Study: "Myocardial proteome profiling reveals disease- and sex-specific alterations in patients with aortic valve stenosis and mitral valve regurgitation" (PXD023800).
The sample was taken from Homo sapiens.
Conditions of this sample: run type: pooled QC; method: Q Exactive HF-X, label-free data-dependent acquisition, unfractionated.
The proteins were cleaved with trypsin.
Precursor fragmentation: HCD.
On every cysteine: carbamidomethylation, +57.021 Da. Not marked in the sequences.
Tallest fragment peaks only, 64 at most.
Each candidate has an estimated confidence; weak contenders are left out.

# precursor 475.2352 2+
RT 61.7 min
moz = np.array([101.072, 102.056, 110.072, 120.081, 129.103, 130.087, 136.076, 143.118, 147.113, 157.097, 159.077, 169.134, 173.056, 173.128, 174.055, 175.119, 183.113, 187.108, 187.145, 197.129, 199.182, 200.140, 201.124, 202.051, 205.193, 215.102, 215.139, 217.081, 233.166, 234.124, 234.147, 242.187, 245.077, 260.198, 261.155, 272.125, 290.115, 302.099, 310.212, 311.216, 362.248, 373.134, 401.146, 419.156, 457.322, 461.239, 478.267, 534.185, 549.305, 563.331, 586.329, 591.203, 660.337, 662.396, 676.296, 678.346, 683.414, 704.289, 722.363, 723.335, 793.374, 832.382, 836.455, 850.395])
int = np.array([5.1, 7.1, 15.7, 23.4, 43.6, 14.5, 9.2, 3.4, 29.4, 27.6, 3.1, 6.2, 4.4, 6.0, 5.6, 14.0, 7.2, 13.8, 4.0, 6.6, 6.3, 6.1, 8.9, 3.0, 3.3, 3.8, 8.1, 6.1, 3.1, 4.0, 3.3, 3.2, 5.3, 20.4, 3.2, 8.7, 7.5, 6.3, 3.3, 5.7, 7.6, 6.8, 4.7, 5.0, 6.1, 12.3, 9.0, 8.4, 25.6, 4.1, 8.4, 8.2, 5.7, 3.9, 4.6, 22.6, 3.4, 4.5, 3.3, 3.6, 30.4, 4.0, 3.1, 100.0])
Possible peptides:
1. VGDEAW(+31.99)IK: fairly high
Formula: C42H64N10O15; Calculated mass: 948.4553 Da; Matched intensity: 63%; Cleavages seen: 7 of 7; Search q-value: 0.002; Source protein: Titin (TTN, Q8WZ42); Taxon: Homo sapiens; Residues whose order the peaks leave open: none
Peak identities: y1 147.113 | y2 260.198 | y3 478.267 | y4 549.305 | y5 678.346 | y6 793.374 | y7 850.395 | b2 157.097 | b3 272.125 | y1-NH3 130.087 | y2-H2O 242.187 | y3-NH3 461.239 | y5-H2O 660.337 | y7-H2O 832.382 | a2 129.103 | internal GD 173.056 | internal DE-CO 217.081 | internal DE 245.077 | internal AW(+31.99) 290.115 | internal GDE 302.099 | internal GDEA 373.134 | internal EAW(+31.99)-H2O 401.146 | internal EAW(+31.99) 419.156 | internal DEAW(+31.99) 534.185 | imm E 102.056